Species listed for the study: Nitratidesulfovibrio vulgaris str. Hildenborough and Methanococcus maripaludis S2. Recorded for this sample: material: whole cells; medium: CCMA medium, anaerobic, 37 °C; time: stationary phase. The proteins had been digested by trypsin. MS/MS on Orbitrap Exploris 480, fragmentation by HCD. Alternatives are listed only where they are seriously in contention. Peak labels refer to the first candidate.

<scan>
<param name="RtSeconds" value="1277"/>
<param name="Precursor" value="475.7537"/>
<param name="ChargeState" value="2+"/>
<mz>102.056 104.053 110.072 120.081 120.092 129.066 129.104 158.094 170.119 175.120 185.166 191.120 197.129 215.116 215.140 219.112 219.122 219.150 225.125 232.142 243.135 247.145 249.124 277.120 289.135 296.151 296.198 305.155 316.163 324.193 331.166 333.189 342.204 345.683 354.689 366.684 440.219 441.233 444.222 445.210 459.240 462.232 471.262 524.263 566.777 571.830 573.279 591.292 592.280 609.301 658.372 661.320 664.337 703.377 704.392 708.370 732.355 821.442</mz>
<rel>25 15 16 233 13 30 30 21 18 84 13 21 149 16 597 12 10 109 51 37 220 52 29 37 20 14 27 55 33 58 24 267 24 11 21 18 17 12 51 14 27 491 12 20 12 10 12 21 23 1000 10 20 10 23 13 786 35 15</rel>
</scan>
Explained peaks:
175.120 y1 +R
232.142 y2 +G
333.189 y3 +T
462.232 y4 +E
609.301 y5 +F
305.155 y5(2+)
708.370 y6 +V
354.689 y6(2+)
243.135 b2 +EI
342.204 b3 +V
158.094 y1-17
215.116 y2-17
316.163 y3-17
444.222 y4-18
445.210 y4-17
591.292 y5-18
592.280 y5-17
296.151 y5-18(2+)
345.683 y6-18(2+)
225.125 b2-18
324.193 b3-18
471.262 b4-18
102.056 a1
215.140 a2
219.150 int. VF-28
247.145 int. VF
249.124 int. FE-28
277.120 int. FE
120.081 imm F
First choice: EIVFETGR [0.99]
Mods: none | Formula: C42H67N11O14 | Monoisotopic mass: 949.4869 Da | Explained intensity: 87% | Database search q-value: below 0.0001 | Protein: Polyribonucleotide nucleotidyltransferase (pnp, Q72ER6) | Taxon: Nitratidesulfovibrio vulgaris | Measured neutral mass: 949.493 Da | Residues the ladder does not order: E1-I2